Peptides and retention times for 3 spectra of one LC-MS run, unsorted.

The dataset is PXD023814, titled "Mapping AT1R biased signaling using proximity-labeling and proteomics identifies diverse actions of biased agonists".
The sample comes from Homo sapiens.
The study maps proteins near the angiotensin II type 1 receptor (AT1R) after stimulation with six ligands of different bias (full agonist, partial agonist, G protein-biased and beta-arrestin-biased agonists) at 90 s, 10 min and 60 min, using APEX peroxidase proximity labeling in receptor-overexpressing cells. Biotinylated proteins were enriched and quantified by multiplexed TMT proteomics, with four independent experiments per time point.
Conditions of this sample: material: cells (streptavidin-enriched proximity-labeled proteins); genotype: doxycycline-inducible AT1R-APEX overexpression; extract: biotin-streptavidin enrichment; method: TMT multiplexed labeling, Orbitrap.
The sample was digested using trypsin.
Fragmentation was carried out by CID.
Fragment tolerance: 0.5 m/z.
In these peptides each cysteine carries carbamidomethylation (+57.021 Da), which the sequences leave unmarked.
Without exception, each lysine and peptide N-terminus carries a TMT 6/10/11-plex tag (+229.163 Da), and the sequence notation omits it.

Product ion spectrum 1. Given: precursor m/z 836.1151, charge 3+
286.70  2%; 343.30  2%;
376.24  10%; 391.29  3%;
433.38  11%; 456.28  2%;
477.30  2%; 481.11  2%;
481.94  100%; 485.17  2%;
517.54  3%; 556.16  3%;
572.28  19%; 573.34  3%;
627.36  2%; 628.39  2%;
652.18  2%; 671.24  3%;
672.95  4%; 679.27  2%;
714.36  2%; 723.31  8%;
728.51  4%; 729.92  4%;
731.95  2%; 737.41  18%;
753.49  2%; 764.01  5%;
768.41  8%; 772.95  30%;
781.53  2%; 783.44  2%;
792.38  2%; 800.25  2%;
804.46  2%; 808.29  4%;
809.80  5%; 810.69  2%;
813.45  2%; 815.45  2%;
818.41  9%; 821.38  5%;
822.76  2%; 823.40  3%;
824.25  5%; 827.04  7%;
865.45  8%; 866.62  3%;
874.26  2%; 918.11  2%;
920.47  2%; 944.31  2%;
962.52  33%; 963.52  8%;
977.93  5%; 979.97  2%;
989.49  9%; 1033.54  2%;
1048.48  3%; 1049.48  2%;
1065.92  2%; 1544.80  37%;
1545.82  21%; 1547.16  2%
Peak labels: [(376.24, "y1"), (572.28, "y3"), (671.24, "y4"), (768.41, "y5"), (865.45, "y6"), (433.38, "y6^2"), (962.52, "y7"), (481.94, "y7^2"), (1033.54, "y8"), (343.30, "b1"), (456.28, "b2"), (627.36, "b4"), (714.36, "b5"), (874.26, "b6"), (989.49, "b7"), (672.95, "b10^2"), (737.41, "b11^2"), (1544.80, "b12"), (772.95, "b12^2"), (821.38, "b13^2"), (1065.92, "b18^2"), (573.34, "y3+i"), (866.62, "y6+i"), (963.52, "y7+i"), (1545.82, "b12+i")]
Match: ILGNSCDPEEEAPPPVPVK
Match probability: 99%
Other candidates: none in contention
Elution time: 26.4 minutes

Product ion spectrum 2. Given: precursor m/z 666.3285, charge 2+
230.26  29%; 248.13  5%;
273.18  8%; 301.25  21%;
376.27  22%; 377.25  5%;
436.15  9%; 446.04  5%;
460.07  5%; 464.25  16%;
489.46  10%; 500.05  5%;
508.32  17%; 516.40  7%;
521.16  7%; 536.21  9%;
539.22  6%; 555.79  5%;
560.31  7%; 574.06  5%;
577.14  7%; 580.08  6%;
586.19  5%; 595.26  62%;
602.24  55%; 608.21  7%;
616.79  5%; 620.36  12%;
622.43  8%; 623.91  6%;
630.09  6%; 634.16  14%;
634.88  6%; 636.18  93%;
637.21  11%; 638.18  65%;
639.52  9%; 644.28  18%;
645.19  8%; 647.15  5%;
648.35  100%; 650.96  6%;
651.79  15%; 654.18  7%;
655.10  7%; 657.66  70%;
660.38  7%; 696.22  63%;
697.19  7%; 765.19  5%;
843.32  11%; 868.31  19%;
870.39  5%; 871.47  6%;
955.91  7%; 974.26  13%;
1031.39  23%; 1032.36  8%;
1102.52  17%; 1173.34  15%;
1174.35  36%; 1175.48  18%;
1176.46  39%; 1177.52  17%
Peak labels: [(376.27, "y1"), (536.21, "y2"), (696.22, "y3"), (868.31, "y5"), (1031.39, "y6"), (516.40, "y6^2"), (301.25, "b1"), (464.25, "b2"), (521.16, "b3"), (636.18, "b4"), (273.18, "a1"), (436.15, "a2"), (608.21, "a4"), (657.66, "precursor-H2O^2"), (377.25, "y1+i"), (637.21, "b4+i"), (697.19, "y3+i"), (1032.36, "y6+i")]
Match: AYGDCCK
Match probability: 98%
Other candidates: none in contention
Elution time: 4.7 minutes

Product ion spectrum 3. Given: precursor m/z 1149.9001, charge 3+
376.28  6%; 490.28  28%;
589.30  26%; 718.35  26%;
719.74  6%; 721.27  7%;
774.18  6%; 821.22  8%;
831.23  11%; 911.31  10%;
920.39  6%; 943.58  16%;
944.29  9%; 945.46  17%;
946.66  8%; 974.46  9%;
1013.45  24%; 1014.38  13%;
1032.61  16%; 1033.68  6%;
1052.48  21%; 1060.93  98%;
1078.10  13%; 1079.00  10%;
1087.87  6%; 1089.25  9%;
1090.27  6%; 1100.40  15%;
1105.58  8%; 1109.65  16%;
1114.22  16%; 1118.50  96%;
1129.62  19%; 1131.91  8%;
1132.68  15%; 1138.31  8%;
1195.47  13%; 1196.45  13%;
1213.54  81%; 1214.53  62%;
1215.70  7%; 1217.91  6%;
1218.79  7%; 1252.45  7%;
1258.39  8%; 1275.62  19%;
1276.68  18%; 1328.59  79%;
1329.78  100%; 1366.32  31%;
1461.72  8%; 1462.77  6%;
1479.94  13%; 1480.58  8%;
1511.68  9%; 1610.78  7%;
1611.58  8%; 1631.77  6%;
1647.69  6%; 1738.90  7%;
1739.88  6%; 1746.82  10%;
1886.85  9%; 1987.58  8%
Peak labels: [(376.28, "y1"), (490.28, "y2"), (589.30, "y3"), (718.35, "y4"), (945.46, "y6"), (1032.61, "y7"), (1275.62, "y9"), (1461.72, "y10"), (1060.93, "y16^2"), (1118.50, "y17^2"), (1217.91, "y19^2"), (721.27, "b4"), (1013.45, "b6"), (1100.40, "b7"), (1213.54, "b8"), (1328.59, "b9"), (1610.78, "b12"), (1738.90, "b13"), (943.58, "b14^2"), (1479.94, "b23^2"), (1129.62, "y8-NH3"), (974.46, "y14-H2O^2"), (1195.47, "b8-H2O"), (1196.45, "b8-NH3"), (1078.10, "b16-H2O^2"), (1014.38, "b6+i"), (1033.68, "y7+i"), (1214.53, "b8+i"), (1276.68, "y9+i"), (1462.77, "y10+i"), (1739.88, "b13+i")]
Match: FSQEYESIDPGQQFTWENSNLEVNK
Match probability: 99%
Other candidates: none in contention
Elution time: 39.2 minutes